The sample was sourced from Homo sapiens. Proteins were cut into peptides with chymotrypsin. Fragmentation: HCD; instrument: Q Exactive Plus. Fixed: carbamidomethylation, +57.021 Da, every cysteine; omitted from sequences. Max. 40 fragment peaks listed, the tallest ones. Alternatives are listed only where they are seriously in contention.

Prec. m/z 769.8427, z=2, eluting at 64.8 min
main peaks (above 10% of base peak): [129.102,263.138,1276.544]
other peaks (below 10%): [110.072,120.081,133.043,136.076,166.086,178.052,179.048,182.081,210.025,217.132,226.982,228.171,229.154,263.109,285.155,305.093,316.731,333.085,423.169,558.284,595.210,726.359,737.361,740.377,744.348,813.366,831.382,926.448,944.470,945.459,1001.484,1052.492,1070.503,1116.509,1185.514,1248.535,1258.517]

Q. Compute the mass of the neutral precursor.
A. Taking the proton mass 1.00728 off the m/z and then multiplying by 2 gives 1537.671 Da.

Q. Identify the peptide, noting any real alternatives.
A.
- VKAGSDGESIGN(+0.98)CPF - 0.99

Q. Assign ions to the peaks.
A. 120.08 F immonium; 133.04 C(cam) immonium; 166.09 y1; 228.17 b2; 263.14 y2; 333.09 int GN(+0.98)C; 423.17 y3; 558.28 b6; 595.21 y5; 744.35 b8; 813.37 b9-H2O; 831.38 b9; 926.45 b10-H2O; 944.47 b10; 1001.48 b11; 1116.51 b12; 1258.52 b13-H2O; 1276.54 b13

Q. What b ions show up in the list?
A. b2, b6, b8, b9, b10, b11, b12 and b13.

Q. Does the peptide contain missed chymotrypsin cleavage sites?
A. The peptide contains none.

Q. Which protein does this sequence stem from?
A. Chloride intracellular channel protein 4 (CLIC4, Q9Y696), residues 23 to 37; the same sequence is also encoded elsewhere (other genes: 1).